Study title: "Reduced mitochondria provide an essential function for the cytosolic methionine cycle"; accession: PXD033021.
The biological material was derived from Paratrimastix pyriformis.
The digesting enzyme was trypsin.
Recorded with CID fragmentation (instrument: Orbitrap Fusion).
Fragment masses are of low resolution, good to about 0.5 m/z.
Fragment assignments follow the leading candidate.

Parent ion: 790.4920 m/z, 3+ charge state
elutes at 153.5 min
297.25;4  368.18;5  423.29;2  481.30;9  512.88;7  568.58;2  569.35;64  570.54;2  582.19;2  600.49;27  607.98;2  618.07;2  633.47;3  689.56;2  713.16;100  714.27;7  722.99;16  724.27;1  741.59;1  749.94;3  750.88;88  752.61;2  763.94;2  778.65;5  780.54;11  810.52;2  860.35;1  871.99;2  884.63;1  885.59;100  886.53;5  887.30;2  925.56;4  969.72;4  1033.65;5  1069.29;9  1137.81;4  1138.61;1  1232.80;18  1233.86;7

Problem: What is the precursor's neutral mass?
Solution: The value is 2368.454 Da, the product of (m/z − 1.00728) and 3.

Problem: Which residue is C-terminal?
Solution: Threonine, T.

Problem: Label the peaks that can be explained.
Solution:
- y6, 600.49
- y7 +I, 713.16
- y8 +P, 810.52
- y9 +D, 925.56
- y12 +PPL, 1232.80
- b5(2+), 512.88
- b6 +L, 1137.81
- b6(2+), 569.35
- b9(2+) +PPL, 722.99
- b10(2+) +D, 780.54
- b12(2+) +PI, 885.59
- b14(2+) +PA, 969.72
- b15(2+) +Q, 1033.65
- b16(2+) +A, 1069.29
- y7 iso1, 714.27
- b6 iso1, 1138.61
- y12 iso1, 1233.86

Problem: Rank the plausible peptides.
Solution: (tmt)-K(tmt)LNPLLPPLDPIPAQAIT (very high, 99%)

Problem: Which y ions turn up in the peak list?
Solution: y6, y7, y8, y9 and y12.

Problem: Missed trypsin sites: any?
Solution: Missed cleavage count: 1; located after K1.

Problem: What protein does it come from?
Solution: Narbonolide/10-deoxymethynolide synthase PikA1 (PAPYR_8948, A0ABQ8U9J5), residues 3208 to 3225.

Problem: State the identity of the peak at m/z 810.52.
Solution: m/z 810.52, ion y8, the last 8 residues (PIPAQAIT), charge 1+.